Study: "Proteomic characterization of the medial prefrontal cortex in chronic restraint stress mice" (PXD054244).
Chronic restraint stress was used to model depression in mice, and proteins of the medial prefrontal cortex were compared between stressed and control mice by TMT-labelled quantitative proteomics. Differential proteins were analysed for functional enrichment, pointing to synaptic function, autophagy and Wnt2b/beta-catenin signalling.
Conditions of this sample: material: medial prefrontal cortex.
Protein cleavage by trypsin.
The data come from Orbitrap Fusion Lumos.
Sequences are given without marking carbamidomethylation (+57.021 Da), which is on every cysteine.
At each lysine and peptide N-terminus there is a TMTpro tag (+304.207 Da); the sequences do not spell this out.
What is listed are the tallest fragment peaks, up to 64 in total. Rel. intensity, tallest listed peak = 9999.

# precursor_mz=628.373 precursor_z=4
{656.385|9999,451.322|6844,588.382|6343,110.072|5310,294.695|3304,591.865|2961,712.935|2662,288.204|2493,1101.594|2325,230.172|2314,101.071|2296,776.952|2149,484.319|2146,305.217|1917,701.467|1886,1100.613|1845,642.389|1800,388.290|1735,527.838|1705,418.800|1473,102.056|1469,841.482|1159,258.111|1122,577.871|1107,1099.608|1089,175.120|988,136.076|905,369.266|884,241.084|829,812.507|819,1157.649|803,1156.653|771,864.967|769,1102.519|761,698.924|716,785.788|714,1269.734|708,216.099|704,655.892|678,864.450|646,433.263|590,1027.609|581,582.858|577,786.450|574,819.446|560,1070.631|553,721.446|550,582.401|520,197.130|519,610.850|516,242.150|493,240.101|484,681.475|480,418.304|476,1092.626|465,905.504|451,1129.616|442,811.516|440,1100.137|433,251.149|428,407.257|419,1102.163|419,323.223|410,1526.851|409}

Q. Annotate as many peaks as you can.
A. 451.322 y1, 588.382 y2, 294.695 y2 2+, 701.467 y3, 369.266 b1 2+, 418.800 b2 2+, 484.319 b3 2+, 527.838 b4 2+, 591.865 b5 2+, 656.385 b6 2+, 712.935 b7 2+, 776.952 b8 2+, 841.482 b9 2+, 905.504 b10 2+, 811.516 y4-H2O, 812.507 y4-NH3, 582.858 b5-H2O 2+, 216.099 int SQ, 240.101 int QE-H2O, 242.150 int IQ, 258.111 int QE, 101.071 imm Q, 102.056 imm E, 110.072 imm H, 305.217 whole tag

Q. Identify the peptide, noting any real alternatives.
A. KVMSQEIQEQLHK - near certain